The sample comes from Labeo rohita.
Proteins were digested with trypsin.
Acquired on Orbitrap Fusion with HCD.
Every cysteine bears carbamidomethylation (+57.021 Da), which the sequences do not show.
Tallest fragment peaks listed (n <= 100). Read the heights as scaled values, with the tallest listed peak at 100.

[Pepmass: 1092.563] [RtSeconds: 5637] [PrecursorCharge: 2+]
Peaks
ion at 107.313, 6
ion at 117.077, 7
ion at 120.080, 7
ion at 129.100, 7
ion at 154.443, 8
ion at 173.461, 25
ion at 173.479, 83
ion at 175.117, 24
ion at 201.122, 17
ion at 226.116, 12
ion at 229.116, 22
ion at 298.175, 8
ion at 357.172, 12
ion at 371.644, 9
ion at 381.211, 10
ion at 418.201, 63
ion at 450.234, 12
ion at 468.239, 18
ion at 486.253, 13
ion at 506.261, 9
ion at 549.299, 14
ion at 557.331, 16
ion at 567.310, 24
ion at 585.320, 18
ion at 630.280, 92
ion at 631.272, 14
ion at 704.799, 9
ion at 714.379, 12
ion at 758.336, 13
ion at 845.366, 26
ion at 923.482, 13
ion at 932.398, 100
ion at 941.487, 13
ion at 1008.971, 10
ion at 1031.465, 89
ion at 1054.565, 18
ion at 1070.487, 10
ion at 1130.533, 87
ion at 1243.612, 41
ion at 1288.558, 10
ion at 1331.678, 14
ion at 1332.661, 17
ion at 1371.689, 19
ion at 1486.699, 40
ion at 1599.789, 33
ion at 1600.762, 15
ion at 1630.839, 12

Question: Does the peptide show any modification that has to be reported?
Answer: Yes - deamidation on N17.

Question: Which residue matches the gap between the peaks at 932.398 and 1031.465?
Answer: The peaks are 99.067 apart, matching valine (V) with residue mass 99.068.

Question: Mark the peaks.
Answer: y1 = 175.117 | a2 = 201.122 | internal-QP = 226.116 | b2 = 229.116 | internal-LDQ = 357.172 | b4-H2O = 381.211 | y4 = 418.201 | b5-H2O = 468.239 | b5 = 486.253 | b6-H2O = 567.310 | b6 = 585.320 | y6 = 630.280 | y7 = 758.336 | y8 = 845.366 | b9-H2O = 923.482 | y9 = 932.398 | b9 = 941.487 | y10 = 1031.465 | b10 = 1054.565 | y11 = 1130.533 | y12 = 1243.612 | y14 = 1486.699 | y15 = 1599.789

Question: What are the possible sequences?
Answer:
1. EVLGSVLDQIVVSSQPN[+0.9840]GADR (0.99)

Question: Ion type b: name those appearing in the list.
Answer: b2, b5, b6, b9 and b10.

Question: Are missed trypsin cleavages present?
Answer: None.

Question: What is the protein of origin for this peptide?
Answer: Collagen alpha-6(VI) chain (H4Q32_017381, A0ABQ8LZM1), residues 2029 to 2049.

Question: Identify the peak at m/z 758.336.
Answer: The ion at m/z 758.336 is y7, corresponding to the last 7 residues (QPNGADR), charge 1+.